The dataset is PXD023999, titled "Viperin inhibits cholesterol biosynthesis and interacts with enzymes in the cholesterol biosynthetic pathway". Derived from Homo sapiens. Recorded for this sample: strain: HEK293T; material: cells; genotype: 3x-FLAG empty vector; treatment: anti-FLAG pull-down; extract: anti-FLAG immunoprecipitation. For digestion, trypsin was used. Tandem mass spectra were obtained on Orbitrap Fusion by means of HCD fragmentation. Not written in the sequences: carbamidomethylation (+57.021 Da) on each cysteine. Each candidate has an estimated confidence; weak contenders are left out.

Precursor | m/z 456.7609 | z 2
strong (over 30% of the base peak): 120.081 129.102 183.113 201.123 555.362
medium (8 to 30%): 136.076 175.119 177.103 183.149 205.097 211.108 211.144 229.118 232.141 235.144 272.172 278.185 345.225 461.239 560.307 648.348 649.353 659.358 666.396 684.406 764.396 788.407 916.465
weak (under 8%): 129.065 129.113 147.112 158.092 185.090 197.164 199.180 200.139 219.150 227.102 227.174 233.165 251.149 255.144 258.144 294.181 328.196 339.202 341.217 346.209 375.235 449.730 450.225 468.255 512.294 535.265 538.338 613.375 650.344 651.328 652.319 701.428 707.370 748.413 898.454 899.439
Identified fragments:
175.119 → y1
232.141 → y2
345.225 → y3
555.362 → y5
278.185 → y5^2
684.406 → y6
229.118 → b2
158.092 → y1-NH3
328.196 → y3-NH3
538.338 → y5-NH3
666.396 → y6-H2O
211.108 → b2-H2O
201.123 → a2
129.113 → immonium R
Candidates:
1) EVEPLLGR (confidence 99%)
Modified residues: none; Calculated mass: 911.5076 Da; Precursor mass error: -0.4 ppm; Intensity explained: 38%; Backbone bonds with an ion: 5 of 7; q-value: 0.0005; Protein match: DNA-directed RNA polymerase III subunit RPC1 (POLR3A, O14802); Protein positions: 206-213; Residues the ladder does not order: E1-V2, P4-L5
Probable co-eluting peptide: KLPIQEFHLSR, 3+, precursor 456.60. Ions: y3 375.235, y4 512.294, y6 788.407, y7 916.465